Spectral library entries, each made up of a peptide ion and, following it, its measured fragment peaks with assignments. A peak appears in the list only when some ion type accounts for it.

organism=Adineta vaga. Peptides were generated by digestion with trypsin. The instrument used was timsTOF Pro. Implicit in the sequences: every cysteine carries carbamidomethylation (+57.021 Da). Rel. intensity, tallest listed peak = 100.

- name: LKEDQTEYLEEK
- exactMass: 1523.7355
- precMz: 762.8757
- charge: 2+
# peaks
add_peak(706.835, 100) (y11²⁺ M+1)
add_peak(706.332, 96) (y11²⁺)
add_peak(1283.565, 87) (y10)
add_peak(1154.519, 56) (y9)
add_peak(911.434, 51) (y7)
add_peak(754.373, 51) (precursor-NH3²⁺)
add_peak(371.229, 41) (b3)
add_peak(753.870, 40) (precursor-H2O²⁺)
add_peak(518.284, 39) (y4)
add_peak(681.342, 37) (y5)
add_peak(614.317, 34) (b5)
add_peak(844.408, 31) (b7)
add_peak(810.392, 29) (y6)
add_peak(1039.502, 28) (y8)
add_peak(258.147, 27) (y2-H2O)
add_peak(486.256, 26) (b4)
add_peak(276.155, 24) (y2)
add_peak(1008.471, 22) (b8 M+1)
add_peak(1007.473, 19) (b8)
add_peak(1249.594, 17) (b10)
add_peak(1120.563, 16) (b9)
add_peak(826.396, 16) (b7-H2O)
add_peak(387.191, 16) (y3-H2O)
add_peak(242.186, 12) (b2)
add_peak(405.205, 11) (y3)
add_peak(698.322, 11) (y11-NH3²⁺ M+1)
add_peak(697.821, 10) (y11-NH3²⁺)
add_peak(715.370, 10) (b6)
//
Confidence: 0.99